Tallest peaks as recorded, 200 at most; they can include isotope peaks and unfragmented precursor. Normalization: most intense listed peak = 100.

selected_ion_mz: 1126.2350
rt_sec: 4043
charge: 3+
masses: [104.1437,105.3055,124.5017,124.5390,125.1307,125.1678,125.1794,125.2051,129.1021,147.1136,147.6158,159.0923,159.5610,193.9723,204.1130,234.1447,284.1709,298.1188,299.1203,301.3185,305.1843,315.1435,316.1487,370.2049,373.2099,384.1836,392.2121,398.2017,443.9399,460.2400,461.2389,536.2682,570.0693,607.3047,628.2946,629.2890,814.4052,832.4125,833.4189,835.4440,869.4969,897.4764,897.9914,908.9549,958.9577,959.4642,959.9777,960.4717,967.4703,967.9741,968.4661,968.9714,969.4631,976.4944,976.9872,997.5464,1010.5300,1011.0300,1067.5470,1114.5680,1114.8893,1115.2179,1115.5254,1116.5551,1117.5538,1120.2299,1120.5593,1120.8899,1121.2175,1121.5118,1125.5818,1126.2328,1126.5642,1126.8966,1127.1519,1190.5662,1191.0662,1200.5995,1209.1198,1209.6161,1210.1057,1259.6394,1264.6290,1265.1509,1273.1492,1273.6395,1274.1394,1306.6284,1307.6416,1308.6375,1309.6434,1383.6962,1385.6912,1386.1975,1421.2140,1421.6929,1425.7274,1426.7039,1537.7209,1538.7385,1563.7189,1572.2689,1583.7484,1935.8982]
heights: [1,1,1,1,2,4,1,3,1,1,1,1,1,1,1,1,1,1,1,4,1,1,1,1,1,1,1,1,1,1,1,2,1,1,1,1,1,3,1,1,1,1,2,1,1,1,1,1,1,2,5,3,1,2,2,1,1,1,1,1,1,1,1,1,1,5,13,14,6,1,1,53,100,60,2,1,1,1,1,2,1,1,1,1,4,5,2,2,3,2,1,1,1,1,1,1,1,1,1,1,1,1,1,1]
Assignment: QRLQVMIQPSEDIVRPENGPEQPQAGSSASK (good, 90%)
Mass error: -0.3 ppm
Matched intensity: 80%
Bonds covered: 14 of 30
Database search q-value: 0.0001
Taxon: Mus musculus
Measured neutral mass: 3375.683 Da
Order not fixed by the main ion series: Q1-I7, P9-D12, I13-R15, P16-E17, G19-E21, P23-Q24, G26-S27
Marked peaks: 1126.56: prec³⁺ isotope, 1126.90: prec³⁺ 2nd isotope, 1126.23: prec³⁺, 1120.89: prec-NH3³⁺ isotope, 1120.56: prec-NH3³⁺, 1121.22: prec-NH3³⁺ 2nd isotope, 1120.23: prec-H2O³⁺, 1273.15: b22²⁺, 832.41: y9, 976.49: y19²⁺, 967.97: y19-NH3²⁺, 1209.62: b21²⁺ isotope, 536.27: y6, 1209.12: b21²⁺, 1386.20: b24²⁺ isotope, 1264.63: b22-NH3²⁺, 833.42: y9 isotope, 1385.69: b24²⁺, 997.55: b8, 1010.53: b17²⁺, 607.30: y7, 1421.21: b25²⁺, 1190.57: y23²⁺, 234.14: y2, 967.47: y19-H2O²⁺, 897.48: b15²⁺, 1011.03: b17²⁺ isotope, 1191.07: y23²⁺ isotope, 392.21: y4, 1572.27: b29²⁺, 1425.73: b12, 147.11: y1, 1583.75: y16, 129.10: y1-H2O, 1200.60: b21-NH3²⁺, 869.50: b7, 370.20: b6-NH3²⁺, 1067.55: b18²⁺, 814.41: y9-H2O, 305.18: y3

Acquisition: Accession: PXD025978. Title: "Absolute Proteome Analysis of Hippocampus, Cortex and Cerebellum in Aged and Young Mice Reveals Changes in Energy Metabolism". Source species: Mus musculus. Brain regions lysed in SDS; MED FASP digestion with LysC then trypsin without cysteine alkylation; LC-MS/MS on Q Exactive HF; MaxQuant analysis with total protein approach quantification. The sample: strain: C57BL/10J; extract: SDS lysate, MED FASP LysC and trypsin digest. Proteins were digested with trypsin. Run on Q Exactive HF, fragmented with HCD.